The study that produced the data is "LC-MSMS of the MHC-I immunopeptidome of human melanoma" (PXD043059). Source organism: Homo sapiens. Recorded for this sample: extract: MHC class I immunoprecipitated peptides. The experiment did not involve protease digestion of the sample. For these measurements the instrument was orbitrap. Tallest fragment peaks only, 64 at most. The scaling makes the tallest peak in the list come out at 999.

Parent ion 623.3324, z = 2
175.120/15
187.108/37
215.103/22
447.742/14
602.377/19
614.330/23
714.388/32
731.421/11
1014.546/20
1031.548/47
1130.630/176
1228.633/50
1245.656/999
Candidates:
#1 DVSNVEAIRSR | 0.99
Modified residues: none
Formula: C50H88N18O19
Precursor error: +2.4 ppm
Explained intensity: 96%
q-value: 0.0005
From protein: Synemin (SYNM, O15061)
Organism: Homo sapiens
Residues whose order the peaks leave open: S3-V5, A7-S10
Assignments: {"y1": 175.120, "a2": 187.108, "b2": 215.103, "y5": 602.377, "p-H2O^2": 614.330, "y6-NH3": 714.388, "y6": 731.421, "y9-NH3": 1014.546, "y9": 1031.548, "y10": 1130.630, "p": 1245.656}